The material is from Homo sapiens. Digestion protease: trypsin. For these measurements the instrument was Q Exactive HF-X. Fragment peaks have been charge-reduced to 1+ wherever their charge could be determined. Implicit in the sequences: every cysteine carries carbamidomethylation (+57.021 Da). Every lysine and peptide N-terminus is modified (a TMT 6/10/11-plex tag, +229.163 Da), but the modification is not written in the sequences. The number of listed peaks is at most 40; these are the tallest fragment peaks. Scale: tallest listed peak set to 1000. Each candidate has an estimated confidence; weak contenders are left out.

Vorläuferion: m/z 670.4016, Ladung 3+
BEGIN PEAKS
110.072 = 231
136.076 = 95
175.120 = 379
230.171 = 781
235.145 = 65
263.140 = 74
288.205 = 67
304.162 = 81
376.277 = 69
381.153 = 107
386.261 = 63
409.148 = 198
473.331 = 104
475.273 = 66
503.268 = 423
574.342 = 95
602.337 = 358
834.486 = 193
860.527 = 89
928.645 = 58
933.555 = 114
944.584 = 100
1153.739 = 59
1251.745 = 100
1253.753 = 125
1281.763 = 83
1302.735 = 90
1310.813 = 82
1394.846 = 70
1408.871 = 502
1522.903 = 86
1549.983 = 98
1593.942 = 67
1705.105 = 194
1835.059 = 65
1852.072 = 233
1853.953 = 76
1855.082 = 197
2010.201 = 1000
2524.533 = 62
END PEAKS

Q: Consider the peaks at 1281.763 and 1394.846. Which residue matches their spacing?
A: Here the gap is 113.083, a match for leucine or isoleucine (L/I) with its residue mass of 113.084.

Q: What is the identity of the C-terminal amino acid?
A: Arginine (R).

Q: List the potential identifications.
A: SGEVPPQKLQALQR
Assignment confidence: high

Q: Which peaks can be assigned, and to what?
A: 175.120 -> y(1)+; 230.171 -> tag ion; 475.273 -> a(3)+; 503.268 -> b(3)+; 574.342 -> a(4)+; 602.337 -> b(4)+; 1281.763 -> b(8)+; 1310.813 -> y(9)+; 1394.846 -> b(9)+; 1522.903 -> b(10)+; 1593.942 -> b(11)+

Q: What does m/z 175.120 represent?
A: Identity of m/z 175.120: y(1)+ - the last residue (R), charge 1+.